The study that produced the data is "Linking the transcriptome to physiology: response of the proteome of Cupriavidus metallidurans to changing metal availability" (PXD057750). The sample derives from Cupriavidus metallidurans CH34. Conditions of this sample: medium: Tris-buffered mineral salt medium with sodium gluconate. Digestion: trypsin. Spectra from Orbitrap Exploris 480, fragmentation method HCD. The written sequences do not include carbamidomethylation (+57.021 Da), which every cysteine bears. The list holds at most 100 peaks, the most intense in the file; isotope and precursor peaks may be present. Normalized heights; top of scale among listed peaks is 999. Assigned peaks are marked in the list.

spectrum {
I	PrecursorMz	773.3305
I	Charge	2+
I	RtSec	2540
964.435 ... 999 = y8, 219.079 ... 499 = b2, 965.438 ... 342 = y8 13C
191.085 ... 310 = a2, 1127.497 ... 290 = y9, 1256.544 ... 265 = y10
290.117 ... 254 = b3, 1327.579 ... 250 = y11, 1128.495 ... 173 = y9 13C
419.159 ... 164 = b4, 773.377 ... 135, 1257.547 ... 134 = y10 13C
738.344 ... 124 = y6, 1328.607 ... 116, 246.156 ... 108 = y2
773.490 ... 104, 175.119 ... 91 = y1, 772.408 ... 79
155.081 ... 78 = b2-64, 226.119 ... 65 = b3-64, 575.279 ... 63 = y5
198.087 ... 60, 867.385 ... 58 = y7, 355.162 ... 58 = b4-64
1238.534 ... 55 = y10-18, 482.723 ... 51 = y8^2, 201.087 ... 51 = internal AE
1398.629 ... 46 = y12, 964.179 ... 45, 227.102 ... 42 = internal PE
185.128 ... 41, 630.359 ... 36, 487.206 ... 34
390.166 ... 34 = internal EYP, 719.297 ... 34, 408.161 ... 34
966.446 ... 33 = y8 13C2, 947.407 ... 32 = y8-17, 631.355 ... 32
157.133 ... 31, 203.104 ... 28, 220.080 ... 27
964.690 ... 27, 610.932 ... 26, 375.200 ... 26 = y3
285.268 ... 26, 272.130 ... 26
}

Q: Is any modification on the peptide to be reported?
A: Yes (oxidation on M1).

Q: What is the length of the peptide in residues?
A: Number of residues: 13.

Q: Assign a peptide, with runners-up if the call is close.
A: M[Oxidation]AAEYPEYAEEAR, high, 99%

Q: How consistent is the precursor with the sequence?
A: The theoretical value, m/z 773.3299, yields a relative error of +0.7 ppm.

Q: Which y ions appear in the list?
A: y1, y2, y3, y5, y6, y7, y8, y9, y10, y11 and y12.

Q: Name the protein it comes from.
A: UDP-glucuronate decarboxylase U (Rmet_4827, Q1LDT7), residues 272 to 284 (shared; other genes: 1).

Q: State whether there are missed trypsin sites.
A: None were missed.